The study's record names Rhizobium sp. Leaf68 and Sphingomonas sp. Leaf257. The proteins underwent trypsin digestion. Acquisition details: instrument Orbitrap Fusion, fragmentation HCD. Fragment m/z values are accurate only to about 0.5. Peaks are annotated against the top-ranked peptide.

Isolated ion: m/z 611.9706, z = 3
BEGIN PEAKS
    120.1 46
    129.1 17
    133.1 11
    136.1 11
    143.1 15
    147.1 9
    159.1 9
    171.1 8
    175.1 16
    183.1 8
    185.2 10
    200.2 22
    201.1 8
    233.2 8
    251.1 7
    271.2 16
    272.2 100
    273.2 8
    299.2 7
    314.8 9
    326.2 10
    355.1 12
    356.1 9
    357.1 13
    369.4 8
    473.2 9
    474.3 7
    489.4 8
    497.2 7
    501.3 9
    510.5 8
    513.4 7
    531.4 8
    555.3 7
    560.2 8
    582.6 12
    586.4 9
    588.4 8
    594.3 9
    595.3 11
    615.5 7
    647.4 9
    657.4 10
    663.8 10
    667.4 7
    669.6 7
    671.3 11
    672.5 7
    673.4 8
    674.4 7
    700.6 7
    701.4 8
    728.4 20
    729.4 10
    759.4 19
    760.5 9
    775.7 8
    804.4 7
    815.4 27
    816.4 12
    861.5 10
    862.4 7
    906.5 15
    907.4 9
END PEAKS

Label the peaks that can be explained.
ion	m/z
y(1)	175.1
y(2)	272.2
y(4)	501.3
y(4)++	251.1
y(6)	671.3
y(7)	728.4
y(8)	815.4
b(2)	200.2
b(3)	271.2
b(5)	531.4
b(7)	759.4
b(8)	906.5
b(9)++	510.5
b(11)++	582.6
b(13)++	667.4
b(2)-NH3	183.1
imm(F)	120.1
imm(Y)	136.1
y(7) M+1	729.4
b(7) M+1	760.5
y(8) M+1	816.4
b(8) M+1	907.4

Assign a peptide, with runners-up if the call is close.
AQAYPPMFISGGLNDPR
ID confidence: 99%